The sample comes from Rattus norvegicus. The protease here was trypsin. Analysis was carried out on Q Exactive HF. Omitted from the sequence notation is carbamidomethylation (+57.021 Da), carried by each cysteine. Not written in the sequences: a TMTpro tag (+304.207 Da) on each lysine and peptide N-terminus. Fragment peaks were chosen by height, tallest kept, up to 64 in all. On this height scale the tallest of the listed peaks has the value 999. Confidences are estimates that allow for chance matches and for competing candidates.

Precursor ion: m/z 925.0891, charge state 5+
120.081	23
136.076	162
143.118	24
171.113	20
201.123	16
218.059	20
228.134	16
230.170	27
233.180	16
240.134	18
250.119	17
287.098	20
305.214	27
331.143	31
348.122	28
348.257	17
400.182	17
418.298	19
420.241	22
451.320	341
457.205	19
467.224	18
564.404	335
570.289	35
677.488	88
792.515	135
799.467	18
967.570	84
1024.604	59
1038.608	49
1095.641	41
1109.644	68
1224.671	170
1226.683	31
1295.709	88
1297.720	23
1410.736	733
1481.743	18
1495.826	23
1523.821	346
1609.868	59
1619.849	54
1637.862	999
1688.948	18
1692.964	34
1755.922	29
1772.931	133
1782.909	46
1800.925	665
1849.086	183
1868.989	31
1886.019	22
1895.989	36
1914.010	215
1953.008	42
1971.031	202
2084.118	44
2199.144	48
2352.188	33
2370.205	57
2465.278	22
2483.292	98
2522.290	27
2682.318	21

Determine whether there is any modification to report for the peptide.
No.

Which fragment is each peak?
y1 (451.320) | y2 (564.404) | y3 (677.488) | y4 (792.515) | y6 (1024.604) | y7 (1095.641) | y8 (1226.683) | y9 (1297.720) | b1 (420.241) | b3 (967.570) | b4 (1038.608) | b5 (1109.644) | b6 (1224.671) | b7 (1295.709) | b8 (1410.736) | b9 (1523.821) | b10 (1637.862) | b11 (1800.925) | b12 (1914.010) | b13 (1971.031) | b14 (2084.118) | b15 (2199.144) | b17 (2370.205) | b18 (2483.292) | b10-H2O (1619.849) | b11-H2O (1782.909) | b12-H2O (1895.989) | b13-H2O (1953.008) | b17-H2O (2352.188) | b18-H2O (2465.278) | b19-H2O (2522.290) | b20-H2O (2682.318) | a9 (1495.826) | a10 (1609.868) | a11 (1772.931) | a12 (1886.019) | int IG-CO (143.118) | int IG (171.113) | int GC (218.059) | int IN (228.134) | int DGN (287.098) | int IGC (331.143) | int TMD (348.122) | int LDGN (400.182) | imm(Y) (136.076) | intact tag (305.214)

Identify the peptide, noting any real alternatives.
DKDAADADINYIGLDGNIGCLVNGAGLAMATMDIIK (confidence 99%)